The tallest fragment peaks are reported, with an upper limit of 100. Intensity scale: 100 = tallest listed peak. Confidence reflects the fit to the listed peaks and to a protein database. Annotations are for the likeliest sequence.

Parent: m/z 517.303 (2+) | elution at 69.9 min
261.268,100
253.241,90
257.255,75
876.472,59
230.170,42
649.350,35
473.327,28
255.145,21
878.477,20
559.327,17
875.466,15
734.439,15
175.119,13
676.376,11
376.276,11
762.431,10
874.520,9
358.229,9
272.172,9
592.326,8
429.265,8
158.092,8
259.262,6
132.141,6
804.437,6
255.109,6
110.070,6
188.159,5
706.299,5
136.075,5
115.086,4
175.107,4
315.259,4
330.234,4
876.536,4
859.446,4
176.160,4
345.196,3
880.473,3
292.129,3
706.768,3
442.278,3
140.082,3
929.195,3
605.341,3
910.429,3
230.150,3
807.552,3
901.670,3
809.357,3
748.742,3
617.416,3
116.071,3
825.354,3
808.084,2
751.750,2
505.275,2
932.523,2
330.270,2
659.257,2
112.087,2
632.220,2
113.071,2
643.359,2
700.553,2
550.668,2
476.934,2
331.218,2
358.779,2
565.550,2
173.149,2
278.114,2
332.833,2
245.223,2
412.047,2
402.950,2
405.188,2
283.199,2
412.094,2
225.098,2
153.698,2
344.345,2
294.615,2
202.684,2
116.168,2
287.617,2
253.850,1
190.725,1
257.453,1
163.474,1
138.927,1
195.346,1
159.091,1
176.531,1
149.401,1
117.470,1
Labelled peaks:
175.119: y(1)
272.172: y(2)
442.278: y(4)
605.341: y(5)
676.376: y(6)
358.229: b(1)
429.265: b(2)
592.326: b(3)
649.350: b(4)
762.431: b(5)
158.092: y(1)-NH3
255.145: y(2)-NH3
330.234: a(1)
734.439: a(5)
112.087: Imm-R-NH3
136.075: Imm-Y
230.170: whole tag
ID: [+229.1629]-QAYGLPR
Chance of being right: 99%
Mods: a TMT 6/10/11-plex tag on the N-terminus; Formula: C44[13C]4H77N12[15N]O12; Calculated mass: 1032.5919 Da; Intensity explained: 25%; Backbone bonds with an ion: 6 of 6; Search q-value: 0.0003; Neutral mass: 1032.591 Da

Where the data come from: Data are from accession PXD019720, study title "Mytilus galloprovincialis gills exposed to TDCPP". Sample from Mytilus galloprovincialis. The sample: run type: fraction series; material: gills; mixed conditions: control, solvent control (acetone) and TDCPP 10 µg/L at 7 and 28 days; extract: high pH reversed-phase peptide fraction; fraction: fraction 4. The proteins were cleaved with trypsin. These spectra were measured on LTQ Orbitrap Elite.